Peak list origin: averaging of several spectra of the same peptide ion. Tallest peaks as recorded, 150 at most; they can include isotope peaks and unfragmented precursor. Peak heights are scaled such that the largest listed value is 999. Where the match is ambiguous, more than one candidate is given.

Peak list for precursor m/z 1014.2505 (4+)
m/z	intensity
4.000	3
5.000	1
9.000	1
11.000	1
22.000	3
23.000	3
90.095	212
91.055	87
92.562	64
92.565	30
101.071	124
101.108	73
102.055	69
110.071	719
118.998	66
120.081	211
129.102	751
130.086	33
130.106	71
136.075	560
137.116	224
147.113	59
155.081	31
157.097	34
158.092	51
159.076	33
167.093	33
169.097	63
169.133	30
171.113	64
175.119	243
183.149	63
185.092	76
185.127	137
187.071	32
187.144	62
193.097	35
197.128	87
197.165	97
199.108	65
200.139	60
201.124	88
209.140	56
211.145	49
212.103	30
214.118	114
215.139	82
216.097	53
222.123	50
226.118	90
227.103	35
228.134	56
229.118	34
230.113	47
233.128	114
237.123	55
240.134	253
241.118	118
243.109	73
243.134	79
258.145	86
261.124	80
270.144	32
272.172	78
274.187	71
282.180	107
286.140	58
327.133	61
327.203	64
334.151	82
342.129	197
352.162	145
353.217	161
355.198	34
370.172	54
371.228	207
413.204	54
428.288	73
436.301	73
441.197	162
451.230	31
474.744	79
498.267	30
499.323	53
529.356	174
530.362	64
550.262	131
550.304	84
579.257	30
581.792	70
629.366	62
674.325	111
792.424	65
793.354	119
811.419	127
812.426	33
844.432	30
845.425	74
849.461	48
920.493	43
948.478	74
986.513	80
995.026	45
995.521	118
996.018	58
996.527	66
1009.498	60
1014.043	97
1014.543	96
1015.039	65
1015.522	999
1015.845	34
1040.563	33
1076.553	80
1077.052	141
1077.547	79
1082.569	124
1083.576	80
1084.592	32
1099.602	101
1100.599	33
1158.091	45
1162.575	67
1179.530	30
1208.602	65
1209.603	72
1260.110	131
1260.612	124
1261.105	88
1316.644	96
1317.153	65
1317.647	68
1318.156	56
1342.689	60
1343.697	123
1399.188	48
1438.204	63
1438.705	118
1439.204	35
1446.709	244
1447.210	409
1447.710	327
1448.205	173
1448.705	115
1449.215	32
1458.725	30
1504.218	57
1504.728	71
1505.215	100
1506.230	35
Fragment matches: y1 at 175.119, y2 at 274.187, y4 at 529.356, y9 at 1099.602, y9(2+) at 550.304, y13(2+) at 792.424, y16(2+) at 995.026, y17(2+) at 1076.553, y18(2+) at 1158.091, y19(2+) at 1208.602, y20(2+) at 1260.110, y21(2+) at 1316.644, y23(2+) at 1446.709, y24(2+) at 1504.218, b2 at 258.145, b3 at 371.228, b7 at 811.419, b8 at 948.478, b8(2+) at 474.744, b10 at 1162.575, b10(2+) at 581.792, b19(2+) at 1179.530, y1-NH3 at 158.092, y9-NH3 at 1082.569, y16-NH3(2+) at 986.513, y23-NH3(2+) at 1438.204, b2-H2O at 240.134, b2-NH3 at 241.118, b3-H2O at 353.217, a1 at 101.108, a8 at 920.493, int. IP-CO at 183.149, int. IN-CO at 200.139, int. EV-CO at 201.124, int. IP at 211.145, int. EI-CO at 215.139, int. IN at 228.134, int. EV at 229.118, int. PY-CO at 233.128, int. NQ at 243.109, int. EI at 243.134, int. PY at 261.124, int. YY at 327.133, int. PDE at 342.129, int. HVD at 352.162, int. PDEV at 441.197, int. VHVD at 451.230, imm Q at 101.071, imm E at 102.055, imm H at 110.071, imm F at 120.081, imm Y at 136.075, y4+i at 530.362, b7+i at 812.426, y17(2+)+i at 1077.052, y17(2+)+2i at 1077.547, y9-NH3+i at 1083.576, y9-NH3+2i at 1084.592, y9+i at 1100.599, y20(2+)+i at 1260.612, y20(2+)+2i at 1261.105, y21(2+)+i at 1317.153, y21(2+)+2i at 1317.647, y21(2+)+3i at 1318.156, y23-NH3(2+)+i at 1438.705, y23-NH3(2+)+2i at 1439.204, y23(2+)+i at 1447.210, y23(2+)+2i at 1447.710, y23(2+)+3i at 1448.205, y24(2+)+i at 1504.728, y24(2+)+2i at 1505.215
Ranking:
- KEIPDEVHVDPYLCTYYYEINNQKPPFNDVRVR [secure, 99%]
Intensity explained: 56%
Cleavages seen: 18 of 32
From protein: Periplasmic oligopeptide-binding protein OppA (oppA, P23843)
Position in protein: 284-316
Order not shown by the fragments: K1-E2, P4-V7, P11-Y12, Y18-E19, N21-K24, P25-D29, V30-R31

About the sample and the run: Sample species: Escherichia coli. Method used for fragmentation: HCD.